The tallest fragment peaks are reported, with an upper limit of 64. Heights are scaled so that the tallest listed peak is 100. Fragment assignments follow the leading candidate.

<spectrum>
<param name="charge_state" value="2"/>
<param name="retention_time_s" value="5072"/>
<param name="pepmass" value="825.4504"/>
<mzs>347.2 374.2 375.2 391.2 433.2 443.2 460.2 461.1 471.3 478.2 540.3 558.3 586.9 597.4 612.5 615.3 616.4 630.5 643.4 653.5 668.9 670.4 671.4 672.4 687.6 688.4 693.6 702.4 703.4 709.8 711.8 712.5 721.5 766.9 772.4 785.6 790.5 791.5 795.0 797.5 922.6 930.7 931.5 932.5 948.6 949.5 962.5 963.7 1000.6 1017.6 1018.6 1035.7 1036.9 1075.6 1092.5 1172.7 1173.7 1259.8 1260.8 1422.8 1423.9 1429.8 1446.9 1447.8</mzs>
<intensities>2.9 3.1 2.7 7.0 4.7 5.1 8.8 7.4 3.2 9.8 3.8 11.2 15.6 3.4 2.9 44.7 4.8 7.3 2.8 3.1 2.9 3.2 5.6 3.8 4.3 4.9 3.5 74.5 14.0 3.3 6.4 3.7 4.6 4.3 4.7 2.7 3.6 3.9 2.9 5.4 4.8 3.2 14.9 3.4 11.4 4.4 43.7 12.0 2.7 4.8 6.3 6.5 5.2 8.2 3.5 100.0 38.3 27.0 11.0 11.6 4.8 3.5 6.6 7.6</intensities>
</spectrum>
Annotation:
615.3,y7
702.4,y8 +S
962.5,y10 +FI
1075.6,y11 +I
1172.7,y12 +P
586.9,y12++
1259.8,y13 +S
630.5,y13++
1422.8,y14 +Y
391.2,b3 +LNY
478.2,b4 +S
688.4,b6 +PI
948.6,b8 +FI
1035.7,b9 +S
1092.5,b10 +G
1446.9,b14
443.2,y5-H2O
540.3,y6-H2O
597.4,y7-H2O
797.5,y9-H2O
460.2,b4-H2O
670.4,b6-H2O
671.4,b6-NH3
930.7,b8-H2O
931.5,b8-NH3
1017.6,b9-H2O
1018.6,b9-NH3
1429.8,b14-NH3
558.3,y6 or b5-NH3
616.4,y7 iso1
703.4,y8 iso1
932.5,b8-NH3 iso1
949.5,b8 iso1
963.7,y10 iso1
1173.7,y12 iso1
1260.8,y13 iso1
1423.9,y14 iso1
Top candidate: LNYSPIFISGPSGIGK
Certainty: very high
Next best: none
PTMs: none
Calculated mass: 1648.8825 Da
Backbone bonds with an ion: 9 of 15
Species: Mesomycoplasma hyopneumoniae

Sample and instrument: The study covers Mesomycoplasma hyopneumoniae 232 and Mycoplasma feriruminatoris. Whole-proteome label-free shotgun comparison of a slow-growing mycoplasma (M. hyopneumoniae) and a fast-growing one (M. feriruminatoris) to study proteome features linked to growth rate. Cells of each species were grown in their own medium, lysed with urea or SDS buffer, with two biological replicates per condition and species. Conditions of this sample: strain: 232; material: cells; medium: Hayflick medium without glucose with 0.5% sodium pyruvate; time: 48 h growth. Proteolytic enzyme: trypsin. Precursors were fragmented using CID; instrument: LTQ Orbitrap Velos. Expect fragment mass errors of up to 0.5 m/z.